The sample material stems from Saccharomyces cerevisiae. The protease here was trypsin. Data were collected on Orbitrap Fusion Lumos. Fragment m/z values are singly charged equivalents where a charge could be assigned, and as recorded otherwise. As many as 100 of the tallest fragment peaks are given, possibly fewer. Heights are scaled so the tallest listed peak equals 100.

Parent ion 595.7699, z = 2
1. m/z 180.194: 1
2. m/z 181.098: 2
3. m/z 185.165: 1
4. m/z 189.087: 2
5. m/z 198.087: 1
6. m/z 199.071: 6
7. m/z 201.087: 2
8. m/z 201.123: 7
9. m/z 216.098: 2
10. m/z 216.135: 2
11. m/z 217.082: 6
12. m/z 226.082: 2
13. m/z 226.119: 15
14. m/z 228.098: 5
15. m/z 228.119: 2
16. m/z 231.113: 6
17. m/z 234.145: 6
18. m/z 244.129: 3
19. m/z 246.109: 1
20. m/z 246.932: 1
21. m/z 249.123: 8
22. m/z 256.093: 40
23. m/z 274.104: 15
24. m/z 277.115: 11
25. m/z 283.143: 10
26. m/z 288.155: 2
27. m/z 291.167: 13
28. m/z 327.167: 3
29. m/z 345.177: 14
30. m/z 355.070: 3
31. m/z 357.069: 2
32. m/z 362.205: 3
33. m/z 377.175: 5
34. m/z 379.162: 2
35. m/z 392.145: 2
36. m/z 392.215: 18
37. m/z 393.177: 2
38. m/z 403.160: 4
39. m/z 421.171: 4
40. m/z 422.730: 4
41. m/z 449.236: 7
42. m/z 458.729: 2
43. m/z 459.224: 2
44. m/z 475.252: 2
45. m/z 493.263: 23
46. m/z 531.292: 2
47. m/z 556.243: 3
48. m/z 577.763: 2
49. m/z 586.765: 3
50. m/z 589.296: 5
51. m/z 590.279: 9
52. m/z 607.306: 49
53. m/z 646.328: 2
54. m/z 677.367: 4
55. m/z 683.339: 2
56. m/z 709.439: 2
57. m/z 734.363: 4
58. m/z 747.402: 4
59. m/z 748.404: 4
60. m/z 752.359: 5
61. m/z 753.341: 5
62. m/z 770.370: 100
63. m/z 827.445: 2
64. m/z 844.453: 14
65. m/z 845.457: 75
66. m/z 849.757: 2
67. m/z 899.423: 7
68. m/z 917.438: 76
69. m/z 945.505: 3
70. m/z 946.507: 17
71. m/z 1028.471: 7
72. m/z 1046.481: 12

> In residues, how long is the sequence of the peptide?
11 residues long.

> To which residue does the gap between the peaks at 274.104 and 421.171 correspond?
The match is phenylalanine (F): gap 147.067, residue mass 147.068.

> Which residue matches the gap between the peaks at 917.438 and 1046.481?
Measured gap 129.043 versus residue mass 129.043: a match to glutamate (E).

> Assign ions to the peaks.
m/z 189.087: SE-CO internal
m/z 198.087: NT-H2O internal
m/z 199.071: SE-H2O internal
m/z 216.098: NT internal
m/z 216.135: y(2)-H2O
m/z 217.082: SE internal
m/z 234.145: y(2)
m/z 246.109: a(3)
m/z 256.093: b(3)-H2O
m/z 274.104: b(3)
m/z 291.167: y(3)
m/z 377.175: y(7)-NH3++
m/z 379.162: YNT internal
m/z 392.215: y(4)
m/z 393.177: a(4)
m/z 403.160: b(4)-H2O
m/z 421.171: b(4)
m/z 459.224: y(8)++
m/z 475.252: y(5)-H2O
m/z 493.263: y(5)
m/z 586.765: parent-H2O++
m/z 589.296: y(6)-H2O
m/z 590.279: y(6)-NH3
m/z 607.306: y(6)
m/z 752.359: y(7)-H2O
m/z 753.341: y(7)-NH3
m/z 770.370: y(7)
m/z 899.423: y(8)-H2O
m/z 917.438: y(8)
m/z 1028.471: y(9)-H2O
m/z 1046.481: y(9)

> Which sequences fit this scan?
1. GSEFYNTTGSK: 99%

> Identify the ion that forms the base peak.
m/z 770.370, ion y(7), the last 7 residues (YNTTGSK), charge 1+.